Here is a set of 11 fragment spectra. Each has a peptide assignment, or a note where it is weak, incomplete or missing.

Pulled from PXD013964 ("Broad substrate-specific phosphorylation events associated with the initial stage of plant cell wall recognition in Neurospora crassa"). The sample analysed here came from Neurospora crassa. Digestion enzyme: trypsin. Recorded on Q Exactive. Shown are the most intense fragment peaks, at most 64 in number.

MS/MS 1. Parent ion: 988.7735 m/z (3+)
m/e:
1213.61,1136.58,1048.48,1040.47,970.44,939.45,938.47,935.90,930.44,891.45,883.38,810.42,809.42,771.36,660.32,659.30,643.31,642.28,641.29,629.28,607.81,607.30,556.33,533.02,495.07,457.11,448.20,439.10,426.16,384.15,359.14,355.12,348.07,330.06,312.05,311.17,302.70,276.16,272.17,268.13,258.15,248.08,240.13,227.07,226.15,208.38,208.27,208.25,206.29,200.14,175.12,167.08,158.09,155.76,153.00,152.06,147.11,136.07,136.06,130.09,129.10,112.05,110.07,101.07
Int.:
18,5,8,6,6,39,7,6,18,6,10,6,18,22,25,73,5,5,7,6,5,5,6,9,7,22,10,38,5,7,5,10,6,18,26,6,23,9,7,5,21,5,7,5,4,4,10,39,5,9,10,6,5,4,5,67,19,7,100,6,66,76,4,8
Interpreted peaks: y1 (147.11), y2 (276.16), y4 (448.20), y6 (659.30), y11 (1213.61), y11^2+ (607.30), b2 (200.14), b6 (643.31), b7 (771.36), y1-H2O (129.10), y1-NH3 (130.09), y2-H2O (258.15), y6-H2O (641.29), y6-NH3 (642.28), y9-H2O (970.44), y20-H3PO4^2+ (1048.48), b3-H2O (311.17), internal PNGD (384.15), internal PSVETD (629.28), Q immonium (101.07), y11^2+ M+1 (607.81)
Peptide: AKEDQAQPSVETDGNT[Phospho]PKESIPNGDEK
Estimated probability: 60%
Lower-ranked matches: AKEDQAQPS[Phospho]VETDGNTPKESIPNGDEK (20%); AKEDQAQPSVET[Phospho]DGNTPKESIPNGDEK (10%)
Positional isomers that this scan does not fully resolve.
From protein: mRNA cap guanine-N(7) methyltransferase (NCU03971, Q7RZ98); Neutral mass: 2963.299 Da

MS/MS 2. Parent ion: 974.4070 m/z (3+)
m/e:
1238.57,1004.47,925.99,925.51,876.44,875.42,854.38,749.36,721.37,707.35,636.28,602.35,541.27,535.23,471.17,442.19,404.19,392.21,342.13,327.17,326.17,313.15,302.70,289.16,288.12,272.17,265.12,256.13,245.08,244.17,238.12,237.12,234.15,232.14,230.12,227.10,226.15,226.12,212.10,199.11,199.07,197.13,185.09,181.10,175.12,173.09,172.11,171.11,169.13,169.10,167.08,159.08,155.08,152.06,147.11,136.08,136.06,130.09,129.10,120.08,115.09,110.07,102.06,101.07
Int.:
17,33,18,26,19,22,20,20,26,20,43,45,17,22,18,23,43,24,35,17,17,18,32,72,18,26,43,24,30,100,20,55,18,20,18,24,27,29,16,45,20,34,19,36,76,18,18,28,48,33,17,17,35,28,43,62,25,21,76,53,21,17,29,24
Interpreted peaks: y1 (147.11), y2 (234.15), y4 (392.21), y6 (602.35), b2 (173.09), b3 (288.12), y1-H2O (129.10), y1-NH3 (130.09), b2-H2O (155.08), Q immonium (101.07), E immonium (102.06), F immonium (120.08), Y immonium (136.08)
Peptide: TADAYGDEYEDFPEDEATDGQPLSASK
Estimated probability: 60%
Neutral mass: 2920.199 Da

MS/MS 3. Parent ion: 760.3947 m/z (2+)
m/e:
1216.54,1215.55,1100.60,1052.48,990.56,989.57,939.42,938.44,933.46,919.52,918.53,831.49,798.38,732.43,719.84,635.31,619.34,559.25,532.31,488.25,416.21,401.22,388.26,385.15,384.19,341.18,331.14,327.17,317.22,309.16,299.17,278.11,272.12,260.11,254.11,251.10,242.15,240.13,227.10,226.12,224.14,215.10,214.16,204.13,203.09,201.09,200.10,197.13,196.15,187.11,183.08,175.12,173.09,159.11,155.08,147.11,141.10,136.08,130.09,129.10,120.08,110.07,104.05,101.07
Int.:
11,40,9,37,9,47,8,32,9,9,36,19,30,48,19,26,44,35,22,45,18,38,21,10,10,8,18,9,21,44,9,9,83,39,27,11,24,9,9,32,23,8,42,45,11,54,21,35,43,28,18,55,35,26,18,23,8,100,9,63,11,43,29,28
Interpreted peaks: y1 (147.11), y2 (204.13), y3 (317.22), y4 (388.26), y6 (532.31), y7 (619.34), y8 (732.43), y9 (831.49), y10 (918.53), y11 (989.57), b2 (201.09), b3 (272.12), y1-H2O (129.10), y1-NH3 (130.09), y2-NH3 (187.11), y12-NH3 (1100.60), b2-H2O (183.08), b3-H2O (254.11), b4-H2O (385.15), a2 (173.09), internal ALG (242.15), internal AMQ (331.14), Q immonium (101.07), M immonium (104.05)
Peptide: EAAMQASVISGSALGK
Estimated probability: 99%
From protein: GYF domain-containing protein (NCU09657, Q7S266); Neutral mass: 1518.775 Da; Stretches of unproven order: E1-A2, M4-Q5, G11-S12

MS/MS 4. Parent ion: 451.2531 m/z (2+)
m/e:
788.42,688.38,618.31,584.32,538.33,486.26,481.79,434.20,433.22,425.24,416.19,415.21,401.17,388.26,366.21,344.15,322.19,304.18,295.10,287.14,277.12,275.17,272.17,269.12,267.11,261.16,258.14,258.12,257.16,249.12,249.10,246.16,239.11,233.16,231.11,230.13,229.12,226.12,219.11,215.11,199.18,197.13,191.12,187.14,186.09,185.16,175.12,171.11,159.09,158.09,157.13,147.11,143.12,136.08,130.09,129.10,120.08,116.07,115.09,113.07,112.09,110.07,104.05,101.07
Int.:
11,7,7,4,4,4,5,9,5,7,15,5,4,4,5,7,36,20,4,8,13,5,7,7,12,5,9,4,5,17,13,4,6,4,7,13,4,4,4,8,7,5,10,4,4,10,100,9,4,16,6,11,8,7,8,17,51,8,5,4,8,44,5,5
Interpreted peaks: y1 (147.11), y2 (275.17), y3 (388.26), y5 (618.31), y7 (788.42), b2 (171.11), y1-H2O (129.10), y1-NH3 (130.09), y2-H2O (257.16), y2-NH3 (258.14), y4-NH3 (486.26), a2 (143.12), Q immonium (101.07)
Peptide: LGLDDLQK
Estimated probability: 90%
From protein: Chromatin remodelling complex ATPase chain ISW1 (crf4-1, Q7RXH5); Neutral mass: 900.492 Da; Stretches of unproven order: none

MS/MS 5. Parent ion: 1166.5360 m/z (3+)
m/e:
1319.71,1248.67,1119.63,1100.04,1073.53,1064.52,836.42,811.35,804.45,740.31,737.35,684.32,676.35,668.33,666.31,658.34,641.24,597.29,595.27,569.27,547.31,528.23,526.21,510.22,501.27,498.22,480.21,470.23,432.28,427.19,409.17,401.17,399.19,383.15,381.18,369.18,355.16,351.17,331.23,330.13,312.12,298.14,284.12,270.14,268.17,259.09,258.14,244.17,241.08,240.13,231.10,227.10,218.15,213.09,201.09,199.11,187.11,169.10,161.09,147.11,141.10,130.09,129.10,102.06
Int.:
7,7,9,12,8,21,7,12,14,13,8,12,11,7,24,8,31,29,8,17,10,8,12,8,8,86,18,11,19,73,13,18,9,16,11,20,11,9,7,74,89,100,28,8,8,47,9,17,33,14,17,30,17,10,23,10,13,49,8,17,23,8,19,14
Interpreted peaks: y1 (147.11), y2 (218.15), y3 (331.23), y4 (432.28), y5 (547.31), y6 (676.35), y7 (804.45), y10 (1119.63), y11 (1248.67), y12 (1319.71), b2 (259.09), b3 (330.13), b4 (401.17), b5 (498.22), y1-H2O (129.10), y1-NH3 (130.09), y6-H2O (658.34), y20-H3PO4^2+ (1073.53), b2-H2O (241.08), b3-H2O (312.12), b4-H2O (383.15), b5-H2O (480.21), a1 (102.06), a2 (231.10), a5 (470.23), internal AP-CO (141.10), internal AP (169.10), internal VS (187.11), internal PE-CO (199.11), internal EA (201.09), internal PE (227.10), internal AAP (240.13), internal KE (258.14), internal VAP (268.17), internal PAE (298.14), internal EAAP (369.18), internal PEAET (528.23), internal PAEEAV (597.29)
Peptide: EEAAPAEEAVSVAPEAETTS[Phospho]EAETTLKEDTLAK
Estimated probability: 40%
Lower-ranked matches: EEAAPAEEAVSVAPEAETT[Phospho]SEAETTLKEDTLAK (25%); EEAAPAEEAVSVAPEAET[Phospho]TSEAETTLKEDTLAK (20%)
Positional isomers that this scan does not fully resolve.
From protein: AMP-activated protein kinase glycogen-binding domain-containing protein (NCU06247, Q7SBR0); Neutral mass: 3496.586 Da

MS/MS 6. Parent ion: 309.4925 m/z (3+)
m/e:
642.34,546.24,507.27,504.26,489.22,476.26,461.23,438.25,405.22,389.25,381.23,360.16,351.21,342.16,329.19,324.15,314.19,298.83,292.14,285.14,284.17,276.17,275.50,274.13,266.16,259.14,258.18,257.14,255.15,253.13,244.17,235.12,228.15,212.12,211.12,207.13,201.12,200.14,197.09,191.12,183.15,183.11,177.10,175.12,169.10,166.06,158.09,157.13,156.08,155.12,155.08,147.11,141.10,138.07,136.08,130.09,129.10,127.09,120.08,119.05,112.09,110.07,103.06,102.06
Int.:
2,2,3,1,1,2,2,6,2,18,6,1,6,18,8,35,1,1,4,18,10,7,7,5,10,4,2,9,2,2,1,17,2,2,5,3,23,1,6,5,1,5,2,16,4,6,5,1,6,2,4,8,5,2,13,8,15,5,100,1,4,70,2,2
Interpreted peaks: y1 (147.11), y2 (284.17), y3 (381.23), y3^2+ (191.12), y4 (438.25), y6 (642.34), b2 (285.14), b3 (342.16), b4 (489.22), b5 (546.24), y1-H2O (129.10), y1-NH3 (130.09), y2-H2O (266.16), b3-H2O (324.15), a2 (257.14), a4 (461.23), internal GP-CO (127.09), internal GP (155.08), internal PH-CO (207.13), internal PH (235.12), internal GPH (292.14), H immonium (110.07), F immonium (120.08)
Peptide: HFGFGPHK
Estimated probability: 99%
From protein: 60S ribosomal protein L18 (NCU03988, Q7RXJ4); Neutral mass: 925.456 Da; Stretches of unproven order: H1-F2

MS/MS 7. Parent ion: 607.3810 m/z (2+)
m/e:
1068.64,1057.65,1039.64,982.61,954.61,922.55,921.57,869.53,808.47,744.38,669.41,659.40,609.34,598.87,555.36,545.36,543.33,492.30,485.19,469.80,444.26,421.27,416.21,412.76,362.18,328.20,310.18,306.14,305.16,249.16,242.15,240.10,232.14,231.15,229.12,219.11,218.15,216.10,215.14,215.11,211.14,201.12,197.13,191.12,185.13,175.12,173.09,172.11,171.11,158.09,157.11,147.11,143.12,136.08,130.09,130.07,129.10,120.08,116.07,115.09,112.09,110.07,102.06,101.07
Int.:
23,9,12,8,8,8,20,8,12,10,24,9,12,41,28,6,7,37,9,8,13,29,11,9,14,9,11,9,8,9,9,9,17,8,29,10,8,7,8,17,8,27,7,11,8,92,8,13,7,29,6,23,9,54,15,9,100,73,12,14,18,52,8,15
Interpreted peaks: y1 (175.12), y2 (232.14), y5 (555.36), y6 (669.41), y8^2+ (469.80), y9^2+ (543.33), b4 (545.36), b5 (659.40), b7 (869.53), b8 (982.61), b9 (1039.64), y1-H2O (157.11), y1-NH3 (158.09), y2-NH3 (215.11), y3-NH3 (328.20), y7-NH3 (808.47), y8-NH3 (921.57), y9-NH3 (1068.64), parent-NH3^2+ (598.87), R-NH3 immonium (112.09), F immonium (120.08)
Peptide: KFIRNPLLGR
Estimated probability: 99%
From protein: 40S ribosomal protein S24 (NCU07182, Q1K5V9); Neutral mass: 1212.747 Da; Stretches of unproven order: I3-R4, P6-L7

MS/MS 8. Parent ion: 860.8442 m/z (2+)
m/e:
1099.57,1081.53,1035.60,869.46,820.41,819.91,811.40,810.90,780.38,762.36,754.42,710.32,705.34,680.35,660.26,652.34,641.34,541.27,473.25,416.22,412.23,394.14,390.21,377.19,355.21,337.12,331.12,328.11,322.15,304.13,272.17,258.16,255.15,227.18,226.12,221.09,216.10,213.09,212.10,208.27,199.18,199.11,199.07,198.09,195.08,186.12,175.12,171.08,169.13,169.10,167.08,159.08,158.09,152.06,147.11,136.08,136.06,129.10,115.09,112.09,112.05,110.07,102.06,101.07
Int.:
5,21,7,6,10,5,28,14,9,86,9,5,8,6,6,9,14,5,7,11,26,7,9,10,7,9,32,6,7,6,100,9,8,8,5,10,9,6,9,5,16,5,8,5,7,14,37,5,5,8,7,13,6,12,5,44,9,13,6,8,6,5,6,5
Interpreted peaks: y1 (175.12), b2 (159.08), b3 (216.10), b4 (331.12), y1-NH3 (158.09), y5-H3PO4 (473.25), b3-H2O (198.09), R-NH3 immonium (112.09)
Peptide: TGGDIPDDIS[Phospho]VAASS[Phospho]R
Estimated probability: 55%
Lower-ranked matches: TGGDIPDDIS[Phospho]VAAS[Phospho]SR (35%)
Positional isomers that this scan does not fully resolve.
From protein: Elongator complex protein 1 (NCU01486, V5INF5); Neutral mass: 1719.674 Da

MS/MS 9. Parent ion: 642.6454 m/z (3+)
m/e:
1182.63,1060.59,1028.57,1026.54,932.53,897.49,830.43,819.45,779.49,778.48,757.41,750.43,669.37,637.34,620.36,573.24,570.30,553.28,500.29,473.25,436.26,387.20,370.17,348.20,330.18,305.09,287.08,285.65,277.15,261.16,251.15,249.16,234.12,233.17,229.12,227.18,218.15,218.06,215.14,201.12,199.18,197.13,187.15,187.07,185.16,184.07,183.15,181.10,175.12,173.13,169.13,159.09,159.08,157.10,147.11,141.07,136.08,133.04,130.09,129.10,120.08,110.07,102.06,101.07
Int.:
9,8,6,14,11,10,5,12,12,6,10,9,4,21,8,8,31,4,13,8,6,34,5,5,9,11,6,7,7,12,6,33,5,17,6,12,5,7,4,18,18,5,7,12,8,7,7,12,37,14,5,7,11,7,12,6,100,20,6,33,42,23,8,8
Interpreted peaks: y1 (175.12), y3 (387.20), y4 (500.29), y5 (637.34), y6 (750.43), y7 (897.49), y8 (1026.54), y10 (1182.63), b2 (277.15), y3-NH3 (370.17), a2 (249.16), internal GV-CO (129.10), internal GV (157.10), internal VE-CO (201.12), internal C[Carbamidomethyl]G (218.06), internal VE (229.12), internal FI-CO (233.17), internal IH (251.15), internal FI (261.16), internal C[Carbamidomethyl]GS-H2O (287.08), internal C[Carbamidomethyl]GS (305.09), E immonium (102.06), H immonium (110.07), F immonium (120.08), C(cam) immonium (133.04), Y immonium (136.08)
Peptide: IYC[Carbamidomethyl]GSYGVEFIHIPDR
Estimated probability: 99%
From protein: 2-oxoglutarate dehydrogenase, mitochondrial (tca-7, Q7SC30); Neutral mass: 1924.914 Da; Stretches of unproven order: I1-Y2, C3-Y6, G7-V8, P14-D15

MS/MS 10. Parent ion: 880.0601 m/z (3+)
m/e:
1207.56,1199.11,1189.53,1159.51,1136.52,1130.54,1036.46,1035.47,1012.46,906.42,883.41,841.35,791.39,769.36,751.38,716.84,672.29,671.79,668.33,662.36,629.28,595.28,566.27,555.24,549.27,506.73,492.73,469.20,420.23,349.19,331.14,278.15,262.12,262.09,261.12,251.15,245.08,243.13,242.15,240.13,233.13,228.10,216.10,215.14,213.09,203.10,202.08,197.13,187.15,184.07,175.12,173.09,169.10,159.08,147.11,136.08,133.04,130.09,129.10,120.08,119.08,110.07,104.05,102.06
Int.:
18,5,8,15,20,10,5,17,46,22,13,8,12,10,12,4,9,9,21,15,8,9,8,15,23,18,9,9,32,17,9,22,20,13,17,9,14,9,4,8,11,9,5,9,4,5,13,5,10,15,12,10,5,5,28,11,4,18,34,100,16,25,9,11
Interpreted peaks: y1 (147.11), y2 (278.15), y3 (349.19), y4 (420.23), y5 (549.27), y6 (662.36), y7 (791.39), y8 (906.42), y9 (1035.47), y10 (1136.52), y11 (1207.56), b2 (262.09), b5 (555.24), b6 (668.33), b7 (769.36), b8 (883.41), b9 (1012.46), b9^2+ (506.73), b10 (1159.51), y1-H2O (129.10), y1-NH3 (130.09), y2-NH3 (261.12), y11-H2O (1189.53), y11-H2O^2+ (595.28), b12-H2O^2+ (671.79), b12-NH3^2+ (672.29), b19-H2O^2+ (1036.46), internal SA (159.08), internal AT (173.09), internal NS-H2O (184.07), internal LT-CO (187.15), internal LT-H2O (197.13), internal NS (202.08), internal LT (215.14), internal TN (216.10), internal EI (243.13), internal ED (245.08), internal HL (251.15), internal FN (262.12), E immonium (102.06), M immonium (104.05), H immonium (110.07), F immonium (120.08), C(cam) immonium (133.04)
Peptide: TC[Carbamidomethyl]GVHLTNEFNSAATEDEIEAAMK
Estimated probability: 99%
From protein: CENP-V/GFA domain-containing protein (NCU04342, Q7RX34); Neutral mass: 2637.158 Da; Stretches of unproven order: T1-C2, G3-H5, N11-A13

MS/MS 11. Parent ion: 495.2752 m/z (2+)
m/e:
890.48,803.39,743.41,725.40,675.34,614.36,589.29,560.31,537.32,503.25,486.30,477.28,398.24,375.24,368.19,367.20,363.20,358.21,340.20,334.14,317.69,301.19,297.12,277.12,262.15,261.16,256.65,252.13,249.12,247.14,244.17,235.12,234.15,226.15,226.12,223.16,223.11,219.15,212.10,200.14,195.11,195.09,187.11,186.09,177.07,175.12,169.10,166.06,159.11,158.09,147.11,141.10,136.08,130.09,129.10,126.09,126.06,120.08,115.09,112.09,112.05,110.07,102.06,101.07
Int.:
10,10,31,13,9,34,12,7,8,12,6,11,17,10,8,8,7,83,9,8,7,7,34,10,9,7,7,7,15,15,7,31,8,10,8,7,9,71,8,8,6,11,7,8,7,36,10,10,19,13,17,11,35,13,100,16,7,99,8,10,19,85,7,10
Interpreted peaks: y1 (147.11), y3 (261.16), y4 (358.21), y5 (486.30), y7 (614.36), y8 (743.41), y9 (890.48), b2 (247.14), y1-H2O (129.10), y1-NH3 (130.09), y2-NH3 (187.11), y4-H2O (340.20), y8-H2O (725.40), y8-H2O^2+ (363.20), a2 (219.15), internal PGG (212.10), internal FEG (334.14), E immonium (102.06), F immonium (120.08)
Peptide: VFEGAKPGGK
Estimated probability: 99%
From protein: Aha1 domain-containing protein (NCU04087, Q7RWM2); Neutral mass: 988.536 Da; Stretches of unproven order: G4-A5